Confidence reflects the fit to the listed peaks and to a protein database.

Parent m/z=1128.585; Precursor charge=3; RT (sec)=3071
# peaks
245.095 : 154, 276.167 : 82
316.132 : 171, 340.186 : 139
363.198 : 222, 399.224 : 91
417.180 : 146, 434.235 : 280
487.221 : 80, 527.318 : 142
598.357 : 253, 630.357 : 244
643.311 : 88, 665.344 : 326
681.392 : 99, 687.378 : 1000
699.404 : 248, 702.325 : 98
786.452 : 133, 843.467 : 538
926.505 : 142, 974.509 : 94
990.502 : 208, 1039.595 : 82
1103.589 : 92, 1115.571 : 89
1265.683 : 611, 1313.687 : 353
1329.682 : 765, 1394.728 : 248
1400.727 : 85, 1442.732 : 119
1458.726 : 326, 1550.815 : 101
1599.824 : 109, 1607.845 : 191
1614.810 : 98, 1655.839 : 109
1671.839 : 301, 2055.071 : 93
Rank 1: AKELGVTPM[+15.9949]ATWVAGALGGVEPEIM[+15.9949]GVGPVASTR [99%]
Modified residues: oxidation on M9 and oxidation on M25
Formula: C148H243N39O47S2
Matched intensity: 91%
Cleavages seen: 18 of 33
Observed mass: 3382.733 Da
Marked peaks:
* 245.095 = internal-PM[+15.9949]
* 276.167 = y2
* 316.132 = internal-PM[+15.9949]A
* 340.186 = internal-PEI
* 363.198 = y3
* 399.224 = internal-ELGV
* 417.180 = internal-TPM[+15.9949]A
* 434.235 = y4
* 487.221 = internal-PEIM[+15.9949]
* 598.357 = b6
* 630.357 = y6
* 643.311 = internal-PEIM[+15.9949]GV
* 665.344 = y13++
* 681.392 = b7-H2O
* 687.378 = y7
* 699.404 = b7
* 702.325 = internal-PM[+15.9949]ATWV
* 786.452 = y8
* 843.467 = y9
* 926.505 = y10-CH4SO
* 990.502 = y10
* 1039.595 = y11-CH4SO
* 1103.589 = y11
* 1115.571 = b11
* 1265.683 = y13-CH4SO
* 1329.682 = y13
* 1394.728 = y14-CH4SO
* 1400.727 = b13
* 1458.726 = y14
* 1550.815 = y16-CH4SO
* 1599.824 = b16
* 1607.845 = y17-CH4SO
* 1614.810 = y16
* 1671.839 = y17
* 2055.071 = b21

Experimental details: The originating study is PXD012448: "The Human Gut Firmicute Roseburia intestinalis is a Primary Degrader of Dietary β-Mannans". Origin (species): Roseburia intestinalis L1-82. Sample conditions: strain: L1-82; genome: PRJNA30005; medium: YCFA with 0.5% glucose; time: mid-exponential phase. Proteins were proteolysed with trypsin. The peptide ions were fragmented by HCD; the mass spectrometer was Q Exactive.